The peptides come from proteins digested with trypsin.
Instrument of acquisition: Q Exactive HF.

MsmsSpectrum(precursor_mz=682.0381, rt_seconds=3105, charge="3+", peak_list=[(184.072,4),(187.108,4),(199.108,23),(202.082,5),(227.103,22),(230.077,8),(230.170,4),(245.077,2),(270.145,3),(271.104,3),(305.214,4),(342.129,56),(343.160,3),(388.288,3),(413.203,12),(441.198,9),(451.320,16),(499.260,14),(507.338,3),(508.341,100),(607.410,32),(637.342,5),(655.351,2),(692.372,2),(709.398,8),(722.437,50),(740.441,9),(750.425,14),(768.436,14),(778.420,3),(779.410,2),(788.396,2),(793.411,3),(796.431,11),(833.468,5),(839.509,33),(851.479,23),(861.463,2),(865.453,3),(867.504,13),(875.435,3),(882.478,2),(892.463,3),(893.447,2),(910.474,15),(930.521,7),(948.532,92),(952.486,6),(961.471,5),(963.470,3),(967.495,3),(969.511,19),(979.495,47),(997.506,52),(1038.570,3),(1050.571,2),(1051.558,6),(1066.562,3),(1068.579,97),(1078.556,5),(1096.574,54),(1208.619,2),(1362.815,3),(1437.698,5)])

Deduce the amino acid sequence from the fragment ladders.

A precursor at m/z 682.0381 with charge 3+ means a neutral mass of 2043.092 Da.

For the y series, read from the C-terminus and start from water plus a proton (19.018):
y1 451.320: +432.302 = K(+304.21)
y2 508.341: +57.021 = G
y3 607.410: +99.069 = V
y4 722.437: +115.027 = D
y5 851.479: +129.042 = E
y6 948.532: +97.053 = P
Gap between the last y ion and the whole peptide (MH+): 1095.57 = a gap that this step does not resolve

Take a proton (1.007) as the start and read the b series from the N-terminus:
b2 230.077: +229.070 = a gap, perhaps D + N
b3 343.160: +113.083 = L/I
b4 499.260: +156.100 = R
b6 709.398: +210.138 = a gap, perhaps L/I + P
b7 796.431: +87.033 = S
b8 910.474: +114.043 = N
b9 997.506: +87.032 = S
b10 1096.574: +99.068 = V
b 1437.698: +341.124 = a gap that this step does not resolve
The gap from the last b ion to the whole peptide (MH+, less water) is 588.39, which corresponds to a gap, perhaps K(+304.21) + R

Reading, N- to C-terminus: (229.070 Da)LR(210.138 Da)SNSVPEDVGK[TMTpro] (unresolved stretches are given as masses). Read L as L or I.

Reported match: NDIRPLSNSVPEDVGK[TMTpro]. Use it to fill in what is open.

ND accounts for the 229.070 gap (calc. 229.070).
PL accounts for the 210.138 gap (calc. 210.137).
Calculated mass 2043.092 Da; observed 2043.092 Da.

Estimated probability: 99%
Interpreted peaks:
* 451.320 = y1
* 508.341 = y2
* 607.410 = y3
* 722.437 = y4
* 851.479 = y5
* 948.532 = y6
* 230.077 = b2
* 343.160 = b3
* 499.260 = b4
* 709.398 = b6
* 796.431 = b7
* 910.474 = b8
* 997.506 = b9
* 1096.574 = b10
* 1437.698 = b13
* 833.468 = y5-H2O
* 930.521 = y6-H2O
* 692.372 = b6-NH3
* 778.420 = b7-H2O
* 779.410 = b7-NH3
* 892.463 = b8-H2O
* 893.447 = b8-NH3
* 979.495 = b9-H2O
* 1078.556 = b10-H2O
* 788.396 = b15-H2O^2+
* 202.082 = a2
* 768.436 = a7
* 882.478 = a8
* 969.511 = a9
* 1068.579 = a10
* 187.108 = internal SV
* 199.108 = internal PE-CO
* 227.103 = internal PE
* 245.077 = internal ED
* 342.129 = internal PED
* 413.203 = internal SVPE
* 441.198 = internal VPED
* 305.214 = cleaved tag